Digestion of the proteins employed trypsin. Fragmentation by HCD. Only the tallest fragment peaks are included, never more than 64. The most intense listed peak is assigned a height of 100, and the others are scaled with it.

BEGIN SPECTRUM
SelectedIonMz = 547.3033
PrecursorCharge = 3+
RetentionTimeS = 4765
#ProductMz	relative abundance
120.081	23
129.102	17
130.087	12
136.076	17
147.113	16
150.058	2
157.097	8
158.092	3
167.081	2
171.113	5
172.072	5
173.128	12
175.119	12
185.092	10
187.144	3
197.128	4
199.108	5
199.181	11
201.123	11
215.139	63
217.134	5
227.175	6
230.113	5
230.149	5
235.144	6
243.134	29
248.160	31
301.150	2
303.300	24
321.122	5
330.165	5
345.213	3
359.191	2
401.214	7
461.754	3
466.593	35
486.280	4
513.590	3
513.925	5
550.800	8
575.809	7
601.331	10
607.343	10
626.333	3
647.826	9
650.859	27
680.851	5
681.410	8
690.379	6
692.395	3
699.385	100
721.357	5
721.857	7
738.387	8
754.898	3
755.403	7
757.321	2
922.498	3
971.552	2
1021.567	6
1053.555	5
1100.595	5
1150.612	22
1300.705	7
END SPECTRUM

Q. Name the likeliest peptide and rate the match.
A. LEPSLEERPIVETK - 98%

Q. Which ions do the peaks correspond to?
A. 129.102 = y1-H2O, 130.087 = y1-NH3, 147.113 = y1, 157.097 = int. PS-CO, 167.081 = int. PS-H2O, 173.128 = int. SL-CO, 185.092 = int. PS, 201.123 = int. SL, 215.139 = a2, 230.149 = y2-H2O, 243.134 = b2, 248.160 = y2, 330.165 = int. SLE, 359.191 = y3-H2O, 466.593 = y12^3, 486.280 = y8^2, 550.800 = y9^2, 607.343 = y10^2, 650.859 = y11^2, 690.379 = y12-H2O^2, 699.385 = y12^2, 738.387 = b13-H2O^2, 754.898 = y13-H2O^2, 971.552 = y8, 1100.595 = y9, 1300.705 = y11